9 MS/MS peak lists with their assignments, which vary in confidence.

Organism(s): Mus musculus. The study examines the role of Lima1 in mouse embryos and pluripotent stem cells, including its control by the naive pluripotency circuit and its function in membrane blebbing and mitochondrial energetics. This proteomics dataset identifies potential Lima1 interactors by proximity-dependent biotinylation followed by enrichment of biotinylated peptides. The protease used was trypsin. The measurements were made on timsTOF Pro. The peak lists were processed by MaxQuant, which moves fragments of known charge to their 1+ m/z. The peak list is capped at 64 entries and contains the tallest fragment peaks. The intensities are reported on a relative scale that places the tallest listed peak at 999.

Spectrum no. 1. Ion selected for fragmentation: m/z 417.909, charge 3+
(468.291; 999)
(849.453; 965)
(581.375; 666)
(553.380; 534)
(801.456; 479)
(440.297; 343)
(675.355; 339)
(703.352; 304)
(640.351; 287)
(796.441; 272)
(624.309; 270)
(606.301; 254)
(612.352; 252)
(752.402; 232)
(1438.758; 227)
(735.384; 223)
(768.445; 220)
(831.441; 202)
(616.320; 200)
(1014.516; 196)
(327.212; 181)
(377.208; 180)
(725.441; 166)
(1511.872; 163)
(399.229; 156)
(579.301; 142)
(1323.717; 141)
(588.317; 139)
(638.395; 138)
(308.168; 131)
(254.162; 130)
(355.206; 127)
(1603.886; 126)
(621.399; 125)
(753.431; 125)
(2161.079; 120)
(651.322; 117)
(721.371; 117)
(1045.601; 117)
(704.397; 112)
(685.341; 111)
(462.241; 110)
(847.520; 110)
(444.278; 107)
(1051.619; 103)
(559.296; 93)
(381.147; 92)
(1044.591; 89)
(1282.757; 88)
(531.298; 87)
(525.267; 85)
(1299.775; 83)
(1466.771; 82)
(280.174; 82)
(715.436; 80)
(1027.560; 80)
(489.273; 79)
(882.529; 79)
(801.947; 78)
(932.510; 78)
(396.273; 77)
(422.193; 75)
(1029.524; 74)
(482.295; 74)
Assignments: nothing assigned
Rank 1: unidentified

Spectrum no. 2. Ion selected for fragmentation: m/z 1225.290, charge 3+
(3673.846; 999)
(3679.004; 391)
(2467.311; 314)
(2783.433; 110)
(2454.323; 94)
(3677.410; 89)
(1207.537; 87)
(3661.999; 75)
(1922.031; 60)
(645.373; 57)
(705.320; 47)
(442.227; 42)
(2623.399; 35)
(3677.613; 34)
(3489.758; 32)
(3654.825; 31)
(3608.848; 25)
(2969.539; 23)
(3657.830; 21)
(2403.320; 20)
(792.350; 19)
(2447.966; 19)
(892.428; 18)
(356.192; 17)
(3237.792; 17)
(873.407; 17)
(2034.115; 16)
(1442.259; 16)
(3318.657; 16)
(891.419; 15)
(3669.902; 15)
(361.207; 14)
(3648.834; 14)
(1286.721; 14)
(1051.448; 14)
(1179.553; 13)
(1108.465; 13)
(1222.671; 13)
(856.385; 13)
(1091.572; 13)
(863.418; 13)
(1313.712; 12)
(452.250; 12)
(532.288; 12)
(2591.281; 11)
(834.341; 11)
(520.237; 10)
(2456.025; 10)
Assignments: y5+ (645.373); y17+ (1922.031); y22+ (2467.311); y24+ +GV (2623.399); y25+ +C(+57.02) (2783.433); y27+ +SV (2969.539); y30+ +SFD (3318.657); b4+ (356.192); b7+ +SFD (705.320); b8+ +S (792.350); b9+ +V (891.419); b10+ +C(+57.02) (1051.448); b11+ +G (1108.465); b12+ +V (1207.537); y9-NH3++ (532.288); y22-CH4SO+ (2403.320); b9-H2O+ (873.407); a9+ (863.418); p+ (3673.846)
Rank 1: NAGISFDSVC(+57.02)GVPYTALPLATVIC(+57.02)SANHIPM(+15.99)LIR
Certainty: high
Calculated mass: 3672.8466 Da
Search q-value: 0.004
Source protein: Uridine 5'-monophosphate synthase (Umps, P13439)
Position in protein: 63-96

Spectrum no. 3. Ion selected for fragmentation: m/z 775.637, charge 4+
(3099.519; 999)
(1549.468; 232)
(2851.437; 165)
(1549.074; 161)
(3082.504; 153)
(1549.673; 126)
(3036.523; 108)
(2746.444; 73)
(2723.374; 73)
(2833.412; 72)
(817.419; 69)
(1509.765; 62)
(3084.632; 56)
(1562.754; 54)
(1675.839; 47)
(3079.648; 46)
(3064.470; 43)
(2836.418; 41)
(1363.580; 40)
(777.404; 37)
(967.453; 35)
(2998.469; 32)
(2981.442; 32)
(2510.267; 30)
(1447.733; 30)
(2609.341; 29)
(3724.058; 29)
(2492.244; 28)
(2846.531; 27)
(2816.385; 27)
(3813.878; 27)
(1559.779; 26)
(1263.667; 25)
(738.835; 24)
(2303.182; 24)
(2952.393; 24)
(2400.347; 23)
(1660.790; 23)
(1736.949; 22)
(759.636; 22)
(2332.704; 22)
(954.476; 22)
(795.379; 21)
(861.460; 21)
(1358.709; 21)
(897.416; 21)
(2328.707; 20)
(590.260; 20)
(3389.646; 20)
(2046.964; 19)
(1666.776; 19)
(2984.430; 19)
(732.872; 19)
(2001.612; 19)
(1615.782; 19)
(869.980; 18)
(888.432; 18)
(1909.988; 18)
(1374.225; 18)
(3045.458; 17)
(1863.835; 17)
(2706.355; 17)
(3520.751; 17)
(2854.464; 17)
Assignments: y7+ (817.419); y8+ +H (954.476); y16+ (1736.949); y22+ (2510.267); y23+ +V (2609.341); y24+ +N (2723.374); y25+ +Q (2851.437); y26+ +M(+15.99) (2998.469); b5+ (590.260); b11+ (1363.580); b12++ +I (738.835); b13++ +I (795.379); b14+ +A (1660.790); b17++ +MAA (967.453); b18+ +L (2046.964); y22-H2O+ (2492.244); y24-NH3+ (2706.355); y25-H2O+ (2833.412); y26-NH3+ (2981.442); p-CH4SO++++ (759.636); p+ (3099.519)
Rank 1: TM(+15.99)QNVQNHQHEIIAMAALVHHSFALDK
Certainty: very high
Calculated mass: 3098.5178 Da
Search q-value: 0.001
Source protein: DNA polymerase alpha catalytic subunit (Pola1, P33609)
Position in protein: 550-576

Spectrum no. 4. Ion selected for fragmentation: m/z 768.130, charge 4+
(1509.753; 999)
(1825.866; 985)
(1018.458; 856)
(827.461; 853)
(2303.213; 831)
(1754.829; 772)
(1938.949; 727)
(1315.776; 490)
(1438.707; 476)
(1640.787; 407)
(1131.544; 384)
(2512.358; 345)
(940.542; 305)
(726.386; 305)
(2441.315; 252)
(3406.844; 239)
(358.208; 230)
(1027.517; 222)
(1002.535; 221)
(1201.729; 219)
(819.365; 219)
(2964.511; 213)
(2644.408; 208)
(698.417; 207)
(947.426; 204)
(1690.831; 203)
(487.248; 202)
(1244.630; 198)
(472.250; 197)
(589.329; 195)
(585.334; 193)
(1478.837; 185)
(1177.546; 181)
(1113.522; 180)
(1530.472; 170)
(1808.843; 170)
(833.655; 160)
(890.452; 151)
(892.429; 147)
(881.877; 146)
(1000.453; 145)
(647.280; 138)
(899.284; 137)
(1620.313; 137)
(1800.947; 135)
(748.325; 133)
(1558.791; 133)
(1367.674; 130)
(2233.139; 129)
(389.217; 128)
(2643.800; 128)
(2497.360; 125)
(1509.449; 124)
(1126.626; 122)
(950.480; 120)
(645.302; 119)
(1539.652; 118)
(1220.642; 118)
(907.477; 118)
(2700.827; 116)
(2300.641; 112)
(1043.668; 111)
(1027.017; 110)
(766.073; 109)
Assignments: y6+ (589.329); y7+ +H (726.386); y9+ +IY (1002.535); y11+ +FA (1220.642); y12+ +M(+15.99) (1367.674); y13+ +A (1438.707); y14+ +A (1509.753); y15+ +M (1640.787); y16+ +N (1754.829); y17+ +A (1825.866); y18+ +L (1938.949); b5+ (487.248); b6+ +C(+57.02) (647.280); b7+ +T (748.325); b8+ +A (819.365); b9+ +Q (947.426); b10+ +A (1018.458); b11+ +L (1131.544); b12+ +L (1244.630); y16-CH4SO+ (1690.831); y17-NH3+ (1808.843); y21-H2O+ (2233.139); b10-H2O+ (1000.453); b11-H2O+ (1113.522)
Rank 1: ATSNIC(+57.02)TAQALLANMAAM(+15.99)FAIYHGSQGLK
Certainty: very high
Calculated mass: 3068.4882 Da
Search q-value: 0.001
Source protein: Glycine dehydrogenase (decarboxylating), mitochondrial (Gldc, Q91W43)
Position in protein: 382-410

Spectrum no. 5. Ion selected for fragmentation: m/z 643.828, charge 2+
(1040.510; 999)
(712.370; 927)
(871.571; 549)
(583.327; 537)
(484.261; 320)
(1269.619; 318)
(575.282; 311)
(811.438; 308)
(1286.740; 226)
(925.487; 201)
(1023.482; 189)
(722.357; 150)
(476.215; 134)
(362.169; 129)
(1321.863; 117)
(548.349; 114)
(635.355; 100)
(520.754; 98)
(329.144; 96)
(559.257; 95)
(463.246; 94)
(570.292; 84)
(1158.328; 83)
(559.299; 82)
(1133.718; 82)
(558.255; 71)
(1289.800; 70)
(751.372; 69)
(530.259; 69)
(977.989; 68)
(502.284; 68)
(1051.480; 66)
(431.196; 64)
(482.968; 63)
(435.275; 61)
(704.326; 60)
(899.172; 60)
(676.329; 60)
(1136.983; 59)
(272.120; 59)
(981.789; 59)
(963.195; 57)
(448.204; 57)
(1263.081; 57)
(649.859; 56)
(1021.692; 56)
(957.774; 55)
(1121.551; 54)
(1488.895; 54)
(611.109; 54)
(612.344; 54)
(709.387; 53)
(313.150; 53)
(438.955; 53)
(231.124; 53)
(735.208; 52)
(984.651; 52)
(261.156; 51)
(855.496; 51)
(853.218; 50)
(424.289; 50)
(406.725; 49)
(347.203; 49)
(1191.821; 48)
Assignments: nothing assigned
Rank 1: none found

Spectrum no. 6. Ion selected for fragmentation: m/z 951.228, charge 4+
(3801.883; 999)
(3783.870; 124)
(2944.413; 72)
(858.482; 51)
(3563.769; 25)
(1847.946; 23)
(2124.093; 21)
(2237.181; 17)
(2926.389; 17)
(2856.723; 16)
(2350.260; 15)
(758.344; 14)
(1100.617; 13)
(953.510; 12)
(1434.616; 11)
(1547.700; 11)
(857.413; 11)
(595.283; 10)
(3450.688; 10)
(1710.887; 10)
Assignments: y7+ (858.482); y9+ +NK (1100.617); y15+ (1710.887); y16+ +H (1847.946); y18+ +YL (2124.093); y19+ +L (2237.181); y20+ +L (2350.260); y29+ (3450.688); y30+ +L (3563.769); b5+ (595.283); b6+ +Y (758.344); b7+ +V (857.413); b25+ (2944.413); b12-H2O+ (1434.616); b13-H2O+ (1547.700); b25-H2O+ (2926.389); p+ (3801.883)
Rank 1: HTLDQYVESDYTLLYLHHGLTSDNKPSLSWLR
Certainty: high
Calculated mass: 3800.8798 Da
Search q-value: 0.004
Source protein: Rho GTPase-activating protein 1 (Arhgap1, Q5FWK3)
Position in protein: 110-141

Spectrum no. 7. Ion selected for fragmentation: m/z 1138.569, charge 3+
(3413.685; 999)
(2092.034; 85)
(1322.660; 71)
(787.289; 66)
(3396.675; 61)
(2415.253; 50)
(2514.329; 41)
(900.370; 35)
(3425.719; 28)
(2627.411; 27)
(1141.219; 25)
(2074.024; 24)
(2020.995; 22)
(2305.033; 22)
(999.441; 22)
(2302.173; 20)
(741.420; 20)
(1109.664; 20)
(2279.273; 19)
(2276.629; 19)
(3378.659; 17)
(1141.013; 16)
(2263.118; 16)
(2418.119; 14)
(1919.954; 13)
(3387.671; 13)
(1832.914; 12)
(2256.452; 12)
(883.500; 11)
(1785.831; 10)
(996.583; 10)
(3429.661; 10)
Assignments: nothing assigned
Rank 1: no reliable match

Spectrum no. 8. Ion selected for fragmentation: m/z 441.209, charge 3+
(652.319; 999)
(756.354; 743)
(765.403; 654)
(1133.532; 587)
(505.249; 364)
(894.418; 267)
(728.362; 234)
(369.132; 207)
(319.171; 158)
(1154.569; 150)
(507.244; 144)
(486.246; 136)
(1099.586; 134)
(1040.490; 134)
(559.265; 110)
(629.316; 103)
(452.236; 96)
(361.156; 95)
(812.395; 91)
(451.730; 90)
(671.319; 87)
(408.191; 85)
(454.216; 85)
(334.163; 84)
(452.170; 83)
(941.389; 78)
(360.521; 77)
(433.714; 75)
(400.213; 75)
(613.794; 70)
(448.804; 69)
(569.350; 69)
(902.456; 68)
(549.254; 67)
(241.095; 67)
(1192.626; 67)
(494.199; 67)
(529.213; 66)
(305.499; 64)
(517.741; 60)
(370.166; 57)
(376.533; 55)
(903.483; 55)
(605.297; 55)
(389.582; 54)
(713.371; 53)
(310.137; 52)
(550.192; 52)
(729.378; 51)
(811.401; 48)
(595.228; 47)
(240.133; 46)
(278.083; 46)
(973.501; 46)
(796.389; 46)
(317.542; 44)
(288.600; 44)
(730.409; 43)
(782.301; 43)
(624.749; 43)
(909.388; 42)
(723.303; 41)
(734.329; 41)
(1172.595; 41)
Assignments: nothing assigned
Rank 1: no reliable match

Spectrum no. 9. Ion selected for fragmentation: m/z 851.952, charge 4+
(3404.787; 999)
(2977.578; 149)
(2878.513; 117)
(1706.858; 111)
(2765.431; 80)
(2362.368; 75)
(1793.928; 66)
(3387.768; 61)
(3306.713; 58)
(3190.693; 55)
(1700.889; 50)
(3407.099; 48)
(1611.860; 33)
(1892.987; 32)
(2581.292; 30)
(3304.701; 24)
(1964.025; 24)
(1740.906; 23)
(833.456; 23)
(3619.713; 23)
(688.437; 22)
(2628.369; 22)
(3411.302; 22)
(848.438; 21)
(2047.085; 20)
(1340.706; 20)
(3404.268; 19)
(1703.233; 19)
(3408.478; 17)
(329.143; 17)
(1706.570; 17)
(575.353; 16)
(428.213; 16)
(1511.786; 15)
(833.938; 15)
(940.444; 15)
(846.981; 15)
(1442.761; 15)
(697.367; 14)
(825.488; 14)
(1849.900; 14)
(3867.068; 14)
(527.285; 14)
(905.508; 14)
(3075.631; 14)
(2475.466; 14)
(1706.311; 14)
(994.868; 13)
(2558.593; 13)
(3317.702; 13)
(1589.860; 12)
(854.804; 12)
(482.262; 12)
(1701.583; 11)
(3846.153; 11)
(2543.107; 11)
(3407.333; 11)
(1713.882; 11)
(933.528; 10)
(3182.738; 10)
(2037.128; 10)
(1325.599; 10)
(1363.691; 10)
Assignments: y5+ (575.353); y6+ +L (688.437); y7+ +H (825.488); y12++ (697.367); y16+ (1793.928); y17+ +V (1892.987); y18+ +A (1964.025); y23+ (2628.369); y24+ +H (2765.431); y25+ +L (2878.513); y26+ +V (2977.578); y28+ +NV (3190.693); b3+ +VDN (329.143); b4+ +V (428.213); b5+ +V (527.285); b8+ +LHR (933.528); b11+ +PFY (1340.706); b14+ +TAV (1611.860); b15+ +E (1740.906); y14-H2O+ (1589.860); y19-H2O+ (2047.085); p+ (3404.787)
Rank 1: VDNVVLHRPFYTAVEGTLC(+57.02)LTGHHLILSSR
Certainty: very high
Calculated mass: 3403.7823 Da
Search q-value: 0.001
Source protein: Myotubularin-related protein 9 (Mtmr9, Q9Z2D0)
Position in protein: 12-41